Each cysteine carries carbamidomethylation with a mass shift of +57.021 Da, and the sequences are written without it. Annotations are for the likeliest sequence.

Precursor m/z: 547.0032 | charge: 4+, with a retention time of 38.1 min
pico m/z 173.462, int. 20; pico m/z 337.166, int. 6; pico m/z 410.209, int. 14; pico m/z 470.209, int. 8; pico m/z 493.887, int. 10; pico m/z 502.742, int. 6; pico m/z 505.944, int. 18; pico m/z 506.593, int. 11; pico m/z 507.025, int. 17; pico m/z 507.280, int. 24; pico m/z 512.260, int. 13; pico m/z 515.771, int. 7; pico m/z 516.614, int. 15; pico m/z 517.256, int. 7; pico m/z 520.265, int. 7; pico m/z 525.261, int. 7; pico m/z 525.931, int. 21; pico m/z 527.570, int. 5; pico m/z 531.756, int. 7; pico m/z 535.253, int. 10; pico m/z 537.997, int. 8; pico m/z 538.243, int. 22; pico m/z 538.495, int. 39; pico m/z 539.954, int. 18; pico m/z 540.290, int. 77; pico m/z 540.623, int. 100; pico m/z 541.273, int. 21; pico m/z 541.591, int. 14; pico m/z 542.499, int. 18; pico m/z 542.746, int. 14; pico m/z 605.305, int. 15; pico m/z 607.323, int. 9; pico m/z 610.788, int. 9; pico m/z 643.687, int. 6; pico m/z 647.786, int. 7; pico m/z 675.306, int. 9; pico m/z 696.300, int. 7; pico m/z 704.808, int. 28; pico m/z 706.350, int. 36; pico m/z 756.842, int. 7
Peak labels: 605.305: y5, 706.350: y6 +T, 531.756: y10^2+, 610.788: y12^2+ +SA, 675.306: y13^2+ +E, 756.842: y14^2+ +Y, 337.166: b5^2+, 647.786: b11^2+, 704.808: b12^2+ +N, 470.209: b12^3+, 493.887: b13^3+ +A, 527.570: b14^3+ +T, 540.290: b4-H2O, 541.273: b4-NH3, 696.300: b12-NH3^2+, 542.499: p-H2O^4+, 542.746: p-NH3^4+
Best hit: (carb)-ERKTDYESAGNNATYHGTK
P(correct): 30%
Lower-ranked matches: something else (70%)
Neutral mass: 2183.984 Da

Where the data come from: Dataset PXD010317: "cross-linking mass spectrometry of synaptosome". Material from Mus musculus was analysed. Recorded for this sample: run type: fraction series; strain: C57BL/6; material: hippocampus; extract: synaptosome fraction; treatment: DSSO cross-linking; fraction: SCX fraction 19. Digest: trypsin. MS2 spectra: CID, acquired on LTQ Orbitrap Elite.